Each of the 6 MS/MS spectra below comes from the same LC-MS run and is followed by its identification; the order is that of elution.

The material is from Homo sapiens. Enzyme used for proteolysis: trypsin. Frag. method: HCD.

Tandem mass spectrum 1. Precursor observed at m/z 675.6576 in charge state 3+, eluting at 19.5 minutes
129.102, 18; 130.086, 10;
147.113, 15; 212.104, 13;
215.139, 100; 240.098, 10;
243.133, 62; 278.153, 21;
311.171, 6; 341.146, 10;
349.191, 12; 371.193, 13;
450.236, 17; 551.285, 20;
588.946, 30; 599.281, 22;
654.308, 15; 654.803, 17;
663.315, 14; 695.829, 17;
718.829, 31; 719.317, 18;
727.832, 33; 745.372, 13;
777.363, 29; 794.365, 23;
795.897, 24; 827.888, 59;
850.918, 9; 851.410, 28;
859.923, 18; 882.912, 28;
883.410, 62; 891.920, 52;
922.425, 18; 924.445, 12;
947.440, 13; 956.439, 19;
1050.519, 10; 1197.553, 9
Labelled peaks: 147.113 y1 +K; 278.153 y2 +M; 349.191 y3 +A; 450.236 y4 +T; 551.285 y5 +T; 794.365 y7 +NE; 922.425 y8 +Q; 1050.519 y9 +K; 1197.553 y10 +M(ox); 599.281 y10++; 663.315 y11++ +Q; 727.832 y12++ +E; 777.363 y13++ +V; 827.888 y14++ +T; 891.920 y15++ +Q; 956.439 y16++ +E; 243.133 b2 +LE; 371.193 b3 +Q; 129.102 y1-H2O; 130.086 y1-NH3; 654.308 y11-H2O++; 654.803 y11-NH3++; 695.829 y12-CH4SO++; 718.829 y12-H2O++; 719.317 y12-NH3++; 745.372 y13-CH4SO++; 859.923 y15-CH4SO++; 882.912 y15-H2O++; 883.410 y15-NH3++; 924.445 y16-CH4SO++; 947.440 y16-H2O++; 215.139 a2
Suggested sequence: LEQTVEQM(ox)KQNETTAMK
Confidence: 0.99
Next best: none

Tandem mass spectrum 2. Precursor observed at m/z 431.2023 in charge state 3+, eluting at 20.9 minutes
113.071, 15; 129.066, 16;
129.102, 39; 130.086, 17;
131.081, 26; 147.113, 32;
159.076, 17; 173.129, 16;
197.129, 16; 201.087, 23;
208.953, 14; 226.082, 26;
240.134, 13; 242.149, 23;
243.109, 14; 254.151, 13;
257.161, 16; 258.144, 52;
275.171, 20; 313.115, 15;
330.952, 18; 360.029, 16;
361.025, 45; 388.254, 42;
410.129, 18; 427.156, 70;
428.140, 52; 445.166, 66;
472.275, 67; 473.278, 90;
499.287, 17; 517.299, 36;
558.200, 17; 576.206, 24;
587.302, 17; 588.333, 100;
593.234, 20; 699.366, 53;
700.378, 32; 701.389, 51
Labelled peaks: 147.113 y1 +K; 275.171 y2 +Q; 388.254 y3 +L; 517.299 y4 +E; 588.333 y5 +A; 243.109 b2 +QN; 445.166 b4 +SD; 576.206 b5 +M; 129.102 y1-H2O; 130.086 y1-NH3; 257.161 y2-H2O; 258.144 y2-NH3; 499.287 y4-H2O; 699.366 y6-NH3; 226.082 b2-NH3; 313.115 b3-NH3; 427.156 b4-H2O; 428.140 b4-NH3; 558.200 b5-H2O; 201.087 int(AE); 242.149 int(LQ)
Suggested sequence: QNSDMQAELQK
Confidence: 0.99
Next best: none

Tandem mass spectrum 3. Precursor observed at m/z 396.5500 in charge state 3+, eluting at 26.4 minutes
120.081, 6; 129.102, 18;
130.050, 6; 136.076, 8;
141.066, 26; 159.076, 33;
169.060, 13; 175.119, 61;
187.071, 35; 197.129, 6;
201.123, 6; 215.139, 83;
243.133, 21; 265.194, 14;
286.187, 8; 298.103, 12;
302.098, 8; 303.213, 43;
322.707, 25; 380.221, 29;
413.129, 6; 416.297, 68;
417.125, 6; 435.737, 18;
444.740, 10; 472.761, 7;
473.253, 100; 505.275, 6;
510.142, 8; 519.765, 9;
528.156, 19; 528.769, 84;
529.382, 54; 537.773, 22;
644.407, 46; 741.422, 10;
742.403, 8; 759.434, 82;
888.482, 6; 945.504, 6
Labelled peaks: 175.119 y1 +R; 303.213 y2 +K; 416.297 y3 +L; 529.382 y4 +L; 265.194 y4++; 644.407 y5 +D; 322.707 y5++; 759.434 y6 +N(deam); 380.221 y6++; 888.482 y7 +E; 444.740 y7++; 945.504 y8 +G; 473.253 y8++; 537.773 y9++ +E; 243.133 b2 +LE; 286.187 y2-NH3; 741.422 y6-H2O; 742.403 y6-NH3; 435.737 y7-H2O++; 528.769 y9-H2O++; 215.139 a2; 159.076 int(EG-CO); 169.060 int(EG-H2O); 187.071 int(EG); 302.098 int(GEN(deam)); 417.125 int(GEN(deam)D)
Suggested sequence: LEGEN(deam)DLLKR
Confidence: 0.90
Next best: none

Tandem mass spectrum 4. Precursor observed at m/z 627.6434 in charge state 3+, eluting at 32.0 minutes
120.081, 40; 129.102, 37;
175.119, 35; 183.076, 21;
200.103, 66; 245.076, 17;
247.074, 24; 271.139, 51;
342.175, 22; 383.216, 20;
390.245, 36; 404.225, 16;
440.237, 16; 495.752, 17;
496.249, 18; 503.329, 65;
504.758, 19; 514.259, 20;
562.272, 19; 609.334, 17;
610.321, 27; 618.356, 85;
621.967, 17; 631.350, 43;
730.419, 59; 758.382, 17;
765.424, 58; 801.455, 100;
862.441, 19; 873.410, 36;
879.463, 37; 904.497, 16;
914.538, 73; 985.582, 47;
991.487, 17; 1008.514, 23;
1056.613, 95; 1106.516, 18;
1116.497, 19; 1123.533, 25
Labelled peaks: 175.119 y1 +R; 390.245 y3 +SK; 503.329 y4 +L; 618.356 y5 +D; 765.424 y6 +F; 383.216 y6++; 879.463 y7 +N; 440.237 y7++; 1008.514 y8 +E; 504.758 y8++; 1123.533 y9 +D; 562.272 y9++; 514.259 b4; 758.382 b6 +LM; 873.410 b7 +D; 1116.497 b9 +EN; 862.441 y7-NH3; 991.487 y8-NH3; 495.752 y8-H2O++; 1106.516 y9-NH3; 120.081 b2-H2O++; 496.249 b4-H2O; 609.334 b5-H2O; 610.321 b5-NH3; 621.967 p-NH3+++; 245.076 int(DE); 247.074 int(MD)
Suggested sequence: KQQELMDENFDLSKR
Confidence: 0.99
Next best: none

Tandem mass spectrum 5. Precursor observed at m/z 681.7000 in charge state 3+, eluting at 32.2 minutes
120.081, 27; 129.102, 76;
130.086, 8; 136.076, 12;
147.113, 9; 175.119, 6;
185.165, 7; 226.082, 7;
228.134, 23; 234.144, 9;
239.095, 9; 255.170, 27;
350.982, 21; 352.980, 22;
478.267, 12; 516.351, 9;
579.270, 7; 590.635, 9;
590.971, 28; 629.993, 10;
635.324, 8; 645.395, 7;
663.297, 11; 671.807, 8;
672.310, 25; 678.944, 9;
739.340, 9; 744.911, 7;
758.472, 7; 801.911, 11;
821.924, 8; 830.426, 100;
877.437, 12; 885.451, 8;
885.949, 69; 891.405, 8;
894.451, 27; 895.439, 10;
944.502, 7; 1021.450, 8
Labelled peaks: 147.113 y1 +K; 516.351 y4 +QLK; 645.395 y5 +E; 758.472 y6 +L; 801.911 y13++; 830.426 y14++ +G; 894.451 y15++ +Q; 579.270 b10++; 130.086 y1-NH3; 821.924 y14-NH3++; 885.451 y15-H2O++; 885.949 y15-NH3++; 129.102 a1; 228.134 int(VQ)
Suggested sequence: (carb)-LVQGDQDKTEQLEQLKK
Confidence: 0.90
Next best: none

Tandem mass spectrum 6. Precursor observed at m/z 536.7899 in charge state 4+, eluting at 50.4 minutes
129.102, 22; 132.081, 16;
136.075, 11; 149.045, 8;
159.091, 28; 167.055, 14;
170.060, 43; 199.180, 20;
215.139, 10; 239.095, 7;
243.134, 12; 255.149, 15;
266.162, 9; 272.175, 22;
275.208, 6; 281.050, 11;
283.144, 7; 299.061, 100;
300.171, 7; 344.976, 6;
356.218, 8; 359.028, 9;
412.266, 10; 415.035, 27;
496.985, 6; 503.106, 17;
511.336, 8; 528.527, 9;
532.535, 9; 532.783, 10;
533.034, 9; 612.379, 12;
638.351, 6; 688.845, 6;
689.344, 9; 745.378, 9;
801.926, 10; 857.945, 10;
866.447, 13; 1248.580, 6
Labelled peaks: 275.208 y2 +KK; 412.266 y3 +H; 511.336 y4 +V; 612.379 y5 +T; 1248.580 y10; 688.845 y11++ +K; 745.378 y12++ +I; 801.926 y13++ +L; 866.447 y14++ +E; 300.171 b2 +WL; 129.102 y1-H2O; 857.945 b14-H2O++; 272.175 a2; 532.535 p-NH3++++; 356.218 int(LIE); 136.075 imm. Y; 159.091 imm. W; 532.783 p-NH3++++ M+1; 533.034 p-NH3++++ M+2; 689.344 y11++ M+1
Suggested sequence: WLIELIKDDYNETVHKK
Confidence: 0.99
Next best: none